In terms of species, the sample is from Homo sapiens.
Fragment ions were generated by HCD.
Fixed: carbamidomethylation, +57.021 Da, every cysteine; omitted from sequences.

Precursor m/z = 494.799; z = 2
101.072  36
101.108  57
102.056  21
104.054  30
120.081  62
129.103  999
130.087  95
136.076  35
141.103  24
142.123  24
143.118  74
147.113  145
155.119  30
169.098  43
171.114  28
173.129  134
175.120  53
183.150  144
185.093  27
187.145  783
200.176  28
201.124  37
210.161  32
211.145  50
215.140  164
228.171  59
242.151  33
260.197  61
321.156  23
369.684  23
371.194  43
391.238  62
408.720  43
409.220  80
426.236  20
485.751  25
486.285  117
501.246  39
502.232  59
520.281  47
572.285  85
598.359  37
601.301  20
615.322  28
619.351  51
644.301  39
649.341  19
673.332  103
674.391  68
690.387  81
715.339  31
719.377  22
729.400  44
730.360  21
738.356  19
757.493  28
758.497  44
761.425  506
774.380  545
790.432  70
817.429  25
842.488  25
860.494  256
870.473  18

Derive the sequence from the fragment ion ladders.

Given a precursor m/z of 494.799 and a charge of 2+, the neutral mass equals 987.583 Da.

y ladder (C-terminus first), start = water + proton (19.018):
y1 147.113: +128.095 = K
y2 260.197: +113.084 = L/I
y3 391.238: +131.041 = M
y4 520.281: +129.043 = E
y5 619.351: +99.070 = V
y6 690.387: +71.036 = A
y7 761.425: +71.038 = A
y8 860.494: +99.069 = V
Mass difference, last y ion to MH+: 128.10 = K

From the N-terminus, the b series, with one proton (1.007) as its origin:
b2 228.171: +227.164 = perhaps K + V (order unknown)
b ion 598.359: +370.188 = residues left unassigned
b ion 729.400: +131.041 = M
b ion 842.488: +113.088 = L/I
MH+ less water exceeds the last b ion by 128.09, corresponding to K

The matching sequence is KVAAVEMLK, which has a calculated mass of 987.579 Da. Note that the steps do not separate L from I.

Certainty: very strong
Assignments: y1 (147.113), y2 (260.197), y3 (391.238), y4 (520.281), y5 (619.351), y6 (690.387), y7 (761.425), y8 (860.494), b2 (228.171), b6 (598.359), b7 (729.400), b8 (842.488), y1-H2O (129.103), y1-NH3 (130.087), b2-H2O (210.161), b2-NH3 (211.145), a1 (101.108), a2 (200.176), precursor-NH3^2+ (486.285), internal-VAA (242.151), internal-AAVE (371.194), Imm-E (102.056), Imm-M (104.054)